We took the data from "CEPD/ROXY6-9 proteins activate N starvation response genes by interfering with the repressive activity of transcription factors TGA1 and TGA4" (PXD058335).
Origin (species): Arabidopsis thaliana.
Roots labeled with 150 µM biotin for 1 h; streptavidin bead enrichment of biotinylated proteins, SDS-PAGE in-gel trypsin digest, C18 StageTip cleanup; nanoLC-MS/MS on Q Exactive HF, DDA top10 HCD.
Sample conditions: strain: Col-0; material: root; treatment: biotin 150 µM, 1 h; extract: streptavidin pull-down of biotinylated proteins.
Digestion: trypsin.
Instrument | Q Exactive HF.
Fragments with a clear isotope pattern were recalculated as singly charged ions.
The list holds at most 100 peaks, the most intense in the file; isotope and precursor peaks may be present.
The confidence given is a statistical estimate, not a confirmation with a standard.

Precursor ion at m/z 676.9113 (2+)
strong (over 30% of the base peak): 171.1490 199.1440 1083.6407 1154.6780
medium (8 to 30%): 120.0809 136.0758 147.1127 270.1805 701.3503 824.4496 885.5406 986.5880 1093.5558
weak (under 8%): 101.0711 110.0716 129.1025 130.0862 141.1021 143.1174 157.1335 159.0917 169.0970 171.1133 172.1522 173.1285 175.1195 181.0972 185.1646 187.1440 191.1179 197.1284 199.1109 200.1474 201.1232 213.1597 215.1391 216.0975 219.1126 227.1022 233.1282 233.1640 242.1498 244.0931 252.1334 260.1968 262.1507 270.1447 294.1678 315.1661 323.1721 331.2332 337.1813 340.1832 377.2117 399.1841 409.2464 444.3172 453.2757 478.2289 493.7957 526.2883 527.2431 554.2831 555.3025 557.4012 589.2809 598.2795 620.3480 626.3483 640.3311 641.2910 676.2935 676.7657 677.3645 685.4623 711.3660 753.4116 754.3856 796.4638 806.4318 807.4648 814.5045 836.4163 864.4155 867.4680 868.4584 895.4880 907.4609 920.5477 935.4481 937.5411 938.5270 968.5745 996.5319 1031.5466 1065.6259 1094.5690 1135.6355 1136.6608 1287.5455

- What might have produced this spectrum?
  1. VVAPTAEQILAIK (prob. 99%)

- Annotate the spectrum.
  1083.6407,y10
199.1440,b2
1154.6780,y11
171.1490,a2
986.5880,y9
885.5406,y8
270.1805,b3
147.1127,y1
814.5045,y7
331.2332,y3
171.1133,internal VA
141.1021,internal AP-CO
129.1025,y1-H2O
685.4623,y6
444.3172,y4
169.0970,internal AP
260.1968,y2
130.0862,y1-NH3
270.1447,internal APT
640.3311,internal PTAEQI
527.2431,internal PTAEQ
200.1474,b2 iso1
968.5745,y9-H2O
557.4012,y5
1136.6608,y11-H2O
252.1334,internal APT-H2O
399.1841,internal PTAE
1065.6259,y10-H2O
172.1522,a2 iso1
101.0711,immonium Q
493.7957,y9^2+
242.1498,internal QI
143.1174,internal VA-CO